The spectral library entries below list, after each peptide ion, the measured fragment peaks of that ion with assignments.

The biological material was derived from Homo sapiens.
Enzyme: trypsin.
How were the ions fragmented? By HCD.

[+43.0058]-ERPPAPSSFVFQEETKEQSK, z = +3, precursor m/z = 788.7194
101.071	16	imm(Q)
102.056	10	imm(E)
120.081	100	imm(F)
129.103	25	y1-H2O
130.087	8	y1-NH3
133.061	3	?
136.076	7	?
147.113	15	y1
155.082	8	?
157.097	9	?
169.097	6	int(PA)
173.056	8	b1
185.128	6	?
199.108	4	?
200.104	7	?
201.124	13	?
215.139	6	?
227.103	6	?
229.119	4	?
234.145	23	y2
244.093	16	?
258.108	4	int(QE)
263.106	14	?
276.135	9	int(FQ)
299.172	4	?
315.166	7	?
329.158	21	b2
343.163	3	int(APSS)
343.185	4	?
362.205	8	y3
415.200	13	?
424.207	14	b8-H2O++
425.219	4	y7++
489.740	7	y8++
491.247	12	y4
497.742	20	b9-H2O++
506.748	10	b9++
544.766	7	y9-H2O++
545.261	9	y9-NH3++
553.771	8	y9++
556.283	18	b10++
594.300	31	b5
609.784	5	?
619.341	9	y5
627.305	30	y10++
660.835	4	?
676.841	11	y11++
679.337	3	y18+++
720.391	15	y6
723.304	3	?
731.368	4	y19+++
733.700	4	?
750.378	4	y12++
758.365	3	b13++
768.718	4	?
774.390	12	?
776.693	6	?
778.383	11	b7
782.383	9	?
782.717	28	precursor-H2O+++
783.050	53	precursor-NH3+++
818.413	3	?
847.404	16	b8-H2O
849.431	21	y7
865.414	28	b8
883.457	17	?
885.929	7	y15++
897.461	8	?
946.996	3	?
960.464	4	y8-H2O
970.477	4	?
976.450	6	?
977.450	8	?
978.474	34	y8
1001.979	3	b17++
1002.479	10	?
1003.435	3	?
1010.485	7	?
1011.941	8	?
1012.490	56	b9
1018.502	20	y18++
1044.513	5	?
1048.500	4	?
1052.965	6	?
1061.973	7	?
1066.011	8	b18++
1067.944	3	?
1083.558	3	a10
1088.517	3	y9-H2O
1089.503	12	y9-NH3
1105.969	13	?
1106.533	29	y9
1110.026	7	?
1111.555	52	b10
1119.027	6	?
1218.567	4	?
1253.601	41	y10
1258.619	21	b11
1352.671	8	y11
1516.723	3	?
Conf.: near certain